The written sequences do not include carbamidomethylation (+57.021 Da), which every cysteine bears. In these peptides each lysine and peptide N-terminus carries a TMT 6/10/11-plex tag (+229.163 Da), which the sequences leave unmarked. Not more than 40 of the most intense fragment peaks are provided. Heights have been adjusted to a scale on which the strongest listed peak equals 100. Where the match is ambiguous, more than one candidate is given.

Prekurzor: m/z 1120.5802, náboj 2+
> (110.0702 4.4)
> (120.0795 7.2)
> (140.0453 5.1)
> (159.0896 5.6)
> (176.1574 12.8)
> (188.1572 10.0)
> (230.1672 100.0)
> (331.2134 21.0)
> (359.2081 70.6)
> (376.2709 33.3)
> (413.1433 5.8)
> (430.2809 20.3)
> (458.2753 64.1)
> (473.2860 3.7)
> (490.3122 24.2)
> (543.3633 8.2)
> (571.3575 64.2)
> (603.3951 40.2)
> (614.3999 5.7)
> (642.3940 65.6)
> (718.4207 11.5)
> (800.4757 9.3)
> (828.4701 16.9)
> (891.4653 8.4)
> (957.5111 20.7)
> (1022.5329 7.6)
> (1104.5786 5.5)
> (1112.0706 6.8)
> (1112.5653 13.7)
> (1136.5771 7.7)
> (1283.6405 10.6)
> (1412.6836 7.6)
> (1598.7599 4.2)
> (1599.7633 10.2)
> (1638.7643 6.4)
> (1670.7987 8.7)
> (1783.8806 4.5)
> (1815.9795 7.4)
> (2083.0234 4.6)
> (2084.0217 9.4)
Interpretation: EVLAWEFNNW[Trp->Kynurenin]DLNK (90%)
Calculated monoisotopic mass: 2239.1679 Da | Precursor mass error: -9.8 ppm | Intensity explained: 88% | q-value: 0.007 | Source protein: Kazal-like domain-containing protein (NEMVEDRAFT_v1g215469, A7SPL6) | Residues: 156-169 | Measured neutral mass: 2239.146 Da | Order taken from the database: N9-W10
Assigned peaks: 120.08 is Imm-F | 159.09 is Imm-W | 230.17 is intact tag | 331.21 is a1 | 359.21 is b1 | 376.27 is y1 | 430.28 is a2 | 458.28 is b2 | 473.29 is y2-17 | 490.31 is y2 | 543.36 is a3 | 571.36 is b3 | 603.40 is y3 | 614.40 is a4 | 642.39 is b4 | 718.42 is y4 | 800.48 is a5 | 828.47 is b5 | 891.47 is y5-17 | 957.51 is b6 | 1022.53 is y6 | 1104.58 is b7 | 1112.07 is parent-17^2+ | 1112.57 is parent-17^2+ M+1 | 1136.58 is y7 | 1283.64 is y8 | 1412.68 is y9 | 1598.76 is y10

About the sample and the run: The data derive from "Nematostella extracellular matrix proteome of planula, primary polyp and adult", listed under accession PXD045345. This sample is of Nematostella vectensis origin. Recorded for this sample: material: decellularized mesoglea (extracellular matrix). The proteins had been digested by trypsin. These spectra were measured on Q Exactive.